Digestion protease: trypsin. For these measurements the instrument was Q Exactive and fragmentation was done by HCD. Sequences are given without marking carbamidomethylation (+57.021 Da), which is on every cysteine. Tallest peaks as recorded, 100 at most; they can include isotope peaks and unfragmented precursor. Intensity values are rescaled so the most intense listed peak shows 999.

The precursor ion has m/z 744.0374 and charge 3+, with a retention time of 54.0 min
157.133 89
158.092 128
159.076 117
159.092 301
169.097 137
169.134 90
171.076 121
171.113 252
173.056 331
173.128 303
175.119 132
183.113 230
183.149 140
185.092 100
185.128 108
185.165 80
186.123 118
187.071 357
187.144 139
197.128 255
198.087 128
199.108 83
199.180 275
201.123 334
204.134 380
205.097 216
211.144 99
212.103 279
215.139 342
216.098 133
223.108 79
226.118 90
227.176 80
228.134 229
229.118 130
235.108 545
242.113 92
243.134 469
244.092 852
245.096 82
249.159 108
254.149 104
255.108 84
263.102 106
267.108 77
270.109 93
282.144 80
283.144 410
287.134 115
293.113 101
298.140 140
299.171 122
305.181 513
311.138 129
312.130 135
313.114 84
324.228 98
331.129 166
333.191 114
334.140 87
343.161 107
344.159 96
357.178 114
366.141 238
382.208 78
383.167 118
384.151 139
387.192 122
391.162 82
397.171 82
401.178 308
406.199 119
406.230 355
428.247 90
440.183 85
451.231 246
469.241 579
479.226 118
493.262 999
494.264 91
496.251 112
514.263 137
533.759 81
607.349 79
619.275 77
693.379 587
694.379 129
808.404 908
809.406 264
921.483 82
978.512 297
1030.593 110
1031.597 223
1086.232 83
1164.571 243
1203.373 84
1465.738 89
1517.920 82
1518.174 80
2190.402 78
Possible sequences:
1. GGTNAILEYFGEGLDSISTTGK	0.99
Elemental formula: C97H152N24O36
Theoretical neutral mass: 2229.0801 Da
Error: +4.6 ppm
Intensity explained: 42%
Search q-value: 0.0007
Measured neutral mass: 2229.090 Da
Assignments:
y2-H2O	186.12
b3-H2O	198.09
y2	204.13
b3	216.10
internal-GEG	244.09
internal-GEG isotope	245.10
internal-TNA	287.13
internal-NAI	299.17
y3	305.18
b4-H2O	312.13
b4-NH3	313.11
internal-FGE	334.14
internal-GTNA	344.16
internal-GEGL	357.18
b5-H2O	383.17
b5-NH3	384.15
internal-FGEG	391.16
b5	401.18
internal-LEY	406.20
y4	406.23
internal-EYF	440.18
y5	493.26
y5 isotope	494.26
b6-H2O	496.25
b6	514.26
y7	693.38
y7 isotope	694.38
y8	808.40
y8 isotope	809.41
y9	921.48
y10	978.51
y12	1164.57